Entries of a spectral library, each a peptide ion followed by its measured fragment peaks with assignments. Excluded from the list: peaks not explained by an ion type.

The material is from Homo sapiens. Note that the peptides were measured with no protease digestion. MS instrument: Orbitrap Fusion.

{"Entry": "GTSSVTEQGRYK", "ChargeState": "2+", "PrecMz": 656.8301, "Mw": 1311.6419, "peakList": {"129.1021": [2, "y1-H2O"], "131.0815": [2, "a2"], "147.1129": [2, "y1"], "175.0719": [1, "int. SS"], "228.0978": [7, "b3-H2O"], "315.1306": [9, "b4-H2O"], "414.1998": [2, "b5-H2O"], "441.2274": [6, "y7++"], "523.3008": [8, "y4"], "568.7880": [2, "y10-H2O++"], "628.3199": [2, "y11++"], "647.8239": [2, "p-H2O++"], "651.3591": [22, "y5"], "780.3990": [28, "y6"], "863.4324": [3, "y7-H2O"], "864.4260": [7, "y7-NH3"], "881.4491": [100, "y7"], "963.4816": [2, "y8-NH3"], "980.5153": [21, "y8"], "1067.5493": [20, "y9"], "1154.5842": [26, "y10"], "1312.6516": [26, "p"]}}
ID confidence: 99%

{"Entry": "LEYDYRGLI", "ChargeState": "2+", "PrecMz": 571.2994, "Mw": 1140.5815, "peakList": {"102.0549": [8, "immonium E"], "132.1023": [2, "y1"], "136.0759": [24, "immonium Y"], "215.1392": [45, "a2"], "243.1344": [22, "b2"], "251.1031": [2, "int. YD-CO"], "279.0977": [2, "int. YD"], "458.3105": [3, "y4"], "598.2646": [6, "int. YDYR"], "621.3726": [95, "y5"], "736.3995": [34, "y6"], "897.4116": [3, "b7"], "899.4636": [100, "y7"], "982.5009": [4, "a8"], "1010.4934": [9, "b8"], "1028.5063": [40, "y8"]}}
ID confidence: 99%

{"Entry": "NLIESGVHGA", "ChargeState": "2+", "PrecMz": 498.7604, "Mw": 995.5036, "peakList": {"110.0715": [32, "immonium H"], "195.0880": [9, "int. HG"], "200.1398": [100, "a2"], "215.1395": [3, "int. IE-CO"], "228.1349": [28, "b2"], "237.1351": [3, "int. VH"], "243.1346": [5, "int. IE"], "266.1255": [3, "y3-H2O"], "274.1035": [3, "int. ESG"], "284.1357": [73, "y3"], "294.1575": [3, "int. GVH"], "323.2087": [3, "b3-H2O"], "324.1928": [2, "b3-NH3"], "341.2190": [12, "b3"], "373.1727": [3, "int. ESGV"], "381.1893": [9, "int. SGVH"], "383.2043": [4, "y4"], "387.1871": [2, "int. IESG"], "440.2254": [9, "y5"], "509.2473": [3, "y6-H2O"], "527.2585": [28, "y6"], "638.2909": [25, "y7-H2O"], "656.3018": [38, "y7"], "751.3747": [5, "y8-H2O"], "769.3855": [49, "y8"]}}
ID confidence: 99%

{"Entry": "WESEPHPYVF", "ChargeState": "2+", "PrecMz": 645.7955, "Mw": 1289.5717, "peakList": {"110.0713": [7, "immonium H"], "120.0808": [16, "immonium F"], "159.0920": [100, "immonium W"], "166.0862": [13, "y1"], "265.1563": [15, "y2"], "288.1351": [15, "a2"], "316.1301": [15, "b2"], "360.1927": [36, "int. PYV"], "451.1954": [28, "int. SEPH"], "495.2364": [13, "int. PHPY"], "525.2714": [70, "y4"], "594.3085": [15, "int. PHPYV"], "759.3854": [69, "y6"], "975.4576": [33, "y8"], "1086.4943": [21, "y9-H2O"], "1104.5031": [32, "y9"]}}
ID confidence: 99%